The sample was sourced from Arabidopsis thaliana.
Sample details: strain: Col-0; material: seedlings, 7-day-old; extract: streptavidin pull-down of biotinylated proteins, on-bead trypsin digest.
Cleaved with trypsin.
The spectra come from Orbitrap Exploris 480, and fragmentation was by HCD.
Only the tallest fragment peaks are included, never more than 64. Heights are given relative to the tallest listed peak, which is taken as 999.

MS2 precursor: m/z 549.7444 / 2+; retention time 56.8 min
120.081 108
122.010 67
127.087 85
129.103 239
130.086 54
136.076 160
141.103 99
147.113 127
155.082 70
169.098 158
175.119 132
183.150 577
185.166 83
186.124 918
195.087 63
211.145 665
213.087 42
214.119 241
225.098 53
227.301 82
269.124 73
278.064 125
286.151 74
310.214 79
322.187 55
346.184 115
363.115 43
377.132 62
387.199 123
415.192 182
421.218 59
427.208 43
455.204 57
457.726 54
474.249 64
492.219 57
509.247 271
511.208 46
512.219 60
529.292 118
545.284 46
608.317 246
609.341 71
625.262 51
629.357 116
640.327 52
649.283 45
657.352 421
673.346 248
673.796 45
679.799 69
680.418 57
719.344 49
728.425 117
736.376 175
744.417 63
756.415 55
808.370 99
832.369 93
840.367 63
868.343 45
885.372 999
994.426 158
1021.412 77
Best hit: NVC[+45.9877]QVYGNR (confident)
Elemental formula: C44H71N15O14S2
Calculated mass: 1097.4746 Da
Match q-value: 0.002
Protein match: BAG family molecular chaperone regulator 8, chloroplastic (BAG1, Q9LIB3)
Residues: 313-321
Species: Arabidopsis thaliana
Neutral mass: 1097.474 Da
Stretches of unproven order: N1-V2, G7-N8
Ion assignments:
immonium Y: 136.076
y1: 175.119
a2: 186.124
b2: 214.119
y3: 346.184
b3: 363.115
int VC[+45.9877]Q: 377.132
y4-NH3: 492.219
y4: 509.247
y5: 608.317
y6-NH3: 719.344
y6: 736.376
y7-NH3: 868.343
y7: 885.372